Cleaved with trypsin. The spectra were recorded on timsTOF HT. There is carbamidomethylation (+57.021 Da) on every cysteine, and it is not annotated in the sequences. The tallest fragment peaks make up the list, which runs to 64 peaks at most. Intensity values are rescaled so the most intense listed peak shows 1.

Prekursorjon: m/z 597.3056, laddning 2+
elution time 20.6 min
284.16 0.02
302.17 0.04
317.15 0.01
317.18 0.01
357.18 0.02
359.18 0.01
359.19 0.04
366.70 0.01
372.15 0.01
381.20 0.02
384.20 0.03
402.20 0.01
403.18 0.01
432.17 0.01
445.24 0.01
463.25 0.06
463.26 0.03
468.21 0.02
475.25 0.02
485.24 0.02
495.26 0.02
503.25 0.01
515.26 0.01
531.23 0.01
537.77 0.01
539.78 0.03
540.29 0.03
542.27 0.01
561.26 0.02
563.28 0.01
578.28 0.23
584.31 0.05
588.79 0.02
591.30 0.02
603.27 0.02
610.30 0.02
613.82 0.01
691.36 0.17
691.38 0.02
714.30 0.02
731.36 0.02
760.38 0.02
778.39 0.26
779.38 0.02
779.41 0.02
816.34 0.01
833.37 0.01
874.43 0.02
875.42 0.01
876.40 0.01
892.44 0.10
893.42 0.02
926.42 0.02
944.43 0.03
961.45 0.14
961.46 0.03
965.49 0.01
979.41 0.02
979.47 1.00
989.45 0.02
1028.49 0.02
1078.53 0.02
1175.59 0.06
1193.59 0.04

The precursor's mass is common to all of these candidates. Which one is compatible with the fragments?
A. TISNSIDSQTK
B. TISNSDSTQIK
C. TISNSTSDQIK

Candidate A, TISNSIDSQTK.

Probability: 99%
Peak annotations: 284.16 b3-H2O; 302.17 b3; 359.19 y3-NH3; 402.20 ISNS internal; 403.18 SIDS internal; 432.17 DSQT internal; 445.24 y4-H2O; 463.25 y4; 475.25 a5; 485.24 b5-H2O; 503.25 b5; 537.77 y10-H2O(2+); 578.28 y5; 588.79 prec-NH3(2+); 691.36 y6; 731.36 b7; 760.38 y7-H2O; 778.39 y7; 874.43 y8-H2O; 875.42 y8-NH3; 892.44 y8; 961.46 y9-H2O; 979.47 y9; 1193.59 prec